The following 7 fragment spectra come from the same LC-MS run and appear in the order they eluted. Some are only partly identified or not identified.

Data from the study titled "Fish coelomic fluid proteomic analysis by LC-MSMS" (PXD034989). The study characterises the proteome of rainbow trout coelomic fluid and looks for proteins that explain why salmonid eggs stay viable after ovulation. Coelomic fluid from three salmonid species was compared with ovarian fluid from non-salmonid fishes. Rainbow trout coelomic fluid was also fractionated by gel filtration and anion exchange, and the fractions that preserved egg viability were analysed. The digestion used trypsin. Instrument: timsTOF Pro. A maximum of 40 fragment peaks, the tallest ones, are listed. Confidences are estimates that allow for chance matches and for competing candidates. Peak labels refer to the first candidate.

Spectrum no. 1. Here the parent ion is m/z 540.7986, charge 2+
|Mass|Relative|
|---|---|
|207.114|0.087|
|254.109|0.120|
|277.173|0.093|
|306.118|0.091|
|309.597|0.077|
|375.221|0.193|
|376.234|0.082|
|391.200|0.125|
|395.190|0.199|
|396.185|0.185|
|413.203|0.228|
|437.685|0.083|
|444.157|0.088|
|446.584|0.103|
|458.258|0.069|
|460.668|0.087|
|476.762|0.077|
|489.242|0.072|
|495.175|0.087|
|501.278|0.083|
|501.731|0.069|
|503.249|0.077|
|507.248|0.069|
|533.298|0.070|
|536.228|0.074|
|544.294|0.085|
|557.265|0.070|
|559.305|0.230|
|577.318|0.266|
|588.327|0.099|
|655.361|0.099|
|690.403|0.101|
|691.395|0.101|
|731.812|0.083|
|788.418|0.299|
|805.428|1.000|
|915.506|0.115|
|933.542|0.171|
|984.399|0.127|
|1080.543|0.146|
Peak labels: [(375.221, "y3"), (577.318, "y5"), (690.403, "y6"), (805.428, "y7"), (933.542, "y8"), (391.200, "b3"), (458.258, "y4-18"), (559.305, "y5-18"), (788.418, "y7-17"), (915.506, "y8-18")]
Putative IDs:
1. FKDITTLDK - secure, 99%

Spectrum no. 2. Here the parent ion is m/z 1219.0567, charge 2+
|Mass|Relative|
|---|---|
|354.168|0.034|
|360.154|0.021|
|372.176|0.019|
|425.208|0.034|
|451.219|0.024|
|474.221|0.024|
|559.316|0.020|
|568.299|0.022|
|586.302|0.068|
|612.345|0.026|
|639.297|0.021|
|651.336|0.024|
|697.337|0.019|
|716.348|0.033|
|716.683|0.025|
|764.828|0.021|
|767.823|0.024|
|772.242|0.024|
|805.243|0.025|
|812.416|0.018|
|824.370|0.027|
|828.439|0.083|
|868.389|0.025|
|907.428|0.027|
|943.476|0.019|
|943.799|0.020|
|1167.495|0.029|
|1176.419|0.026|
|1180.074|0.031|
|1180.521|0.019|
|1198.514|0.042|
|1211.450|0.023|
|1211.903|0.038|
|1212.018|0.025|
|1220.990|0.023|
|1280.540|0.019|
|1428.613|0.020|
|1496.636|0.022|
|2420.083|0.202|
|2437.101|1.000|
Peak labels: [(868.389, "y8"), (1198.514, "y11"), (586.302, "b5"), (828.439, "b7"), (568.299, "b5-18"), (697.337, "b6-18"), (2437.101, "prec")]
Putative IDs:
1. EETILELNPAENTDTESTESSK - uncertain, 60%
2. another sequence or form - uncertain, 40%

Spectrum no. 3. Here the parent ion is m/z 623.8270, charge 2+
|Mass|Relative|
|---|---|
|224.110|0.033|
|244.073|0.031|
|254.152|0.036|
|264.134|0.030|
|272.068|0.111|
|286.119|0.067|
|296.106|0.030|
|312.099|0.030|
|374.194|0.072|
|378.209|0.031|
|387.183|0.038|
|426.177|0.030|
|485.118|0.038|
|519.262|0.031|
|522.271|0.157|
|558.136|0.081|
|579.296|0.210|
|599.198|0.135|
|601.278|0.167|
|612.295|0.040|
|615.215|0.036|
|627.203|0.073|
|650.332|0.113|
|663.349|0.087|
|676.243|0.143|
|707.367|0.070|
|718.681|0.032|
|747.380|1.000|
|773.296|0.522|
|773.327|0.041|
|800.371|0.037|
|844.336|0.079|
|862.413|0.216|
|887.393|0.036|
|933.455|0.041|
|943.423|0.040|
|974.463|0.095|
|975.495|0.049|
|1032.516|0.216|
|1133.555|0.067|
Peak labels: [(522.271, "y4"), (579.296, "y5"), (650.332, "y6"), (747.380, "y7"), (374.194, "y7^2+"), (862.413, "y8"), (975.495, "y9"), (1032.516, "y10"), (1133.555, "y11"), (254.152, "b3-18"), (707.367, "b8-18"), (286.119, "GPM internal"), (601.278, "PAGPMF internal")]
Putative IDs:
1. ITGLDPAGPMFK - secure, 99%

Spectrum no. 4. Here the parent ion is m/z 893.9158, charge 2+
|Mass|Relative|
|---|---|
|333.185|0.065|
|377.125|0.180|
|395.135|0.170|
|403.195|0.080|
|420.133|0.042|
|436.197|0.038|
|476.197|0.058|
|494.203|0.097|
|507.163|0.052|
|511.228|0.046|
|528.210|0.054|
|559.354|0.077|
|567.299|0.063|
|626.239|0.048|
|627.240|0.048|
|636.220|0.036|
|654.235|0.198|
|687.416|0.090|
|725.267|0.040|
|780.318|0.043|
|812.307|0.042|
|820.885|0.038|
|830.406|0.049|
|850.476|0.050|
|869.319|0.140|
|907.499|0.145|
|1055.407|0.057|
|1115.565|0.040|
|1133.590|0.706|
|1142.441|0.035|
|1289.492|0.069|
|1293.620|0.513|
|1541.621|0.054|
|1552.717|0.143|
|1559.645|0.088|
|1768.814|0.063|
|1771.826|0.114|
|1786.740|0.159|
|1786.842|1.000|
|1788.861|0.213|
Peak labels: [(333.185, "y3"), (559.354, "y5"), (687.416, "y6"), (850.476, "y7"), (907.499, "y8"), (1133.590, "y10"), (567.299, "y10^2+"), (1293.620, "y11"), (1552.717, "y13"), (395.135, "b3"), (494.203, "b4"), (654.235, "b5"), (377.125, "b3-18"), (476.197, "b4-18"), (636.220, "b5-18"), (626.239, "a5"), (420.133, "C(+57.02)VC(+57.02) internal"), (507.163, "SC(+57.02)VC(+57.02) internal")]
Putative IDs:
1. FSC(+57.02)VC(+57.02)PEGYQLLGTR - secure, 99%

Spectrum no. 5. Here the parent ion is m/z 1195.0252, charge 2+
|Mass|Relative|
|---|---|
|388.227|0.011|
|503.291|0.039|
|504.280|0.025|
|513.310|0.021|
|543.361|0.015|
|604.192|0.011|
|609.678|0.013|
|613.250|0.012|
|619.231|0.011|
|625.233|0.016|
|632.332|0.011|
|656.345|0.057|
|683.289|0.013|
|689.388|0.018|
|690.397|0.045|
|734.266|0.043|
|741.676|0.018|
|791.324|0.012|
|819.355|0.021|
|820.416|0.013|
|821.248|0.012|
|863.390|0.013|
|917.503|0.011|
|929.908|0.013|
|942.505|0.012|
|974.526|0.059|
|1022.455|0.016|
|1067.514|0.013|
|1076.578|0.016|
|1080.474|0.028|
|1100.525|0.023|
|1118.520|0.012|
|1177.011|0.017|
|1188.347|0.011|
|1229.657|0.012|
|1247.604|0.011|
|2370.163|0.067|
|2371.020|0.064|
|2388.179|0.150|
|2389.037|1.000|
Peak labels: [(503.291, "y5"), (689.388, "y7"), (917.503, "y9"), (974.526, "y10"), (1022.455, "y20^2+"), (619.231, "b5"), (734.266, "b6"), (2389.037, "prec")]
Putative IDs:
1. TEDC(+57.02)LDGSGESYTGDLSVTLGGR - probable, 90%

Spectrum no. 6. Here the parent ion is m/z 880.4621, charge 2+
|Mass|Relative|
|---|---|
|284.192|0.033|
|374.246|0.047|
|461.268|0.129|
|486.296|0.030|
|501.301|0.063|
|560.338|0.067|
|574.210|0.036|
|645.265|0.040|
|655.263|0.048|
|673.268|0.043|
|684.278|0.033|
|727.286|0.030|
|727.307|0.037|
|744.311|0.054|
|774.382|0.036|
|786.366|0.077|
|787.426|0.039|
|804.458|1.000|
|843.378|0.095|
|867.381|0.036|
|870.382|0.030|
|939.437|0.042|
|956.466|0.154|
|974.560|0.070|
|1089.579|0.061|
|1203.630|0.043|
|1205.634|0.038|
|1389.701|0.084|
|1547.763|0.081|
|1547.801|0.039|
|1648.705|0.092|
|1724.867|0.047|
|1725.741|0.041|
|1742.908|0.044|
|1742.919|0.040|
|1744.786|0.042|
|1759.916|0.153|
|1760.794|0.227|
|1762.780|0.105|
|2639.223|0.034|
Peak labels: [(461.268, "y4"), (560.338, "y5"), (804.458, "y7"), (974.560, "y9"), (1089.579, "y10"), (1203.630, "y11"), (1389.701, "y13"), (1547.763, "y15"), (774.382, "y15^2+"), (284.192, "b3"), (786.366, "b8"), (843.378, "b9"), (956.466, "b10"), (787.426, "y7-17"), (939.437, "b10-17"), (1759.916, "prec")]
Putative IDs:
1. VLASGENDGIPFVSNIK - secure, 99%

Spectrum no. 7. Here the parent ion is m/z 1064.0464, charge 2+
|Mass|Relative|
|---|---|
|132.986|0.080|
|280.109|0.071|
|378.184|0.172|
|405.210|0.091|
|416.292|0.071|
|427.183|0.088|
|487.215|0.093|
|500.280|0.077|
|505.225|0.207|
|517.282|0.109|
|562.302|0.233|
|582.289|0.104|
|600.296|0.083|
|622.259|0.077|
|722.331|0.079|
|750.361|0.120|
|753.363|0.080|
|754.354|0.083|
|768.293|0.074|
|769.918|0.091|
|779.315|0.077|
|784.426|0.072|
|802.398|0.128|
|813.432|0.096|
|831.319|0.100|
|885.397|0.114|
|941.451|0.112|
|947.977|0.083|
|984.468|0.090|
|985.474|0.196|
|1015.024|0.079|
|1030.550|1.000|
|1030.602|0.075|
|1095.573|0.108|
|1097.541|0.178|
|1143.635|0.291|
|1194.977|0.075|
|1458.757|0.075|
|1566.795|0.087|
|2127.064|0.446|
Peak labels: [(1030.550, "y10"), (1143.635, "y11"), (378.184, "b3"), (562.302, "b5"), (885.397, "b7"), (984.468, "b8"), (1097.541, "b9"), (500.280, "y5-17")]
Putative IDs:
1. MVFLAYC(+57.02)VLPSETVLAASR - probable, 90%